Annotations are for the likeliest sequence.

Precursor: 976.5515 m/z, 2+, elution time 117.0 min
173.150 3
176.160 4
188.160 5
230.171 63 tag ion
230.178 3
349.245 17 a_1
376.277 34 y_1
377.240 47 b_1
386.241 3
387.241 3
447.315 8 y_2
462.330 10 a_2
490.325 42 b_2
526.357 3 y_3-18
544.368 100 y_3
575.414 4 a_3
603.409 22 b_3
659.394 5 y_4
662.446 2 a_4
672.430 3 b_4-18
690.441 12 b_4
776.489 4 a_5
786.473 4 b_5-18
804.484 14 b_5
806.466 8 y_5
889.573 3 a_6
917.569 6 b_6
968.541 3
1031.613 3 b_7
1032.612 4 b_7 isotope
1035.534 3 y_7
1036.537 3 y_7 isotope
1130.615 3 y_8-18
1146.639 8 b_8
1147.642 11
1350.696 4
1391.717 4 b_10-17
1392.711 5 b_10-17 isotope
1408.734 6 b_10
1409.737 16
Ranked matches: {"[TMT6plex]-FLLSNLNDFDPAK[TMT6plex]": "secure"}
PTMs: a TMT 6/10/11-plex tag on the N-terminus and a TMT 6/10/11-plex tag on K13
Molecular formula: C85[13C]8H144N18[15N]2O25
Calculated monoisotopic mass: 1951.0821 Da
Precursor error: +3.3 ppm
Matched intensity: 89%
Cleavages seen: 12 of 12
From protein: Isoleucine--tRNA ligase (ileS, B8FT35)
Protein positions: 653-665

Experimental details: In terms of species, the sample is from Desulfitobacterium hafniense DCB-2. The sample: strain: DCB-2; material: cells; extract: OFF-Gel peptide fraction; fraction: 01. The enzyme used for digestion was trypsin. The mass spectrometer used was Orbitrap Fusion Lumos, with HCD as the fragmentation method.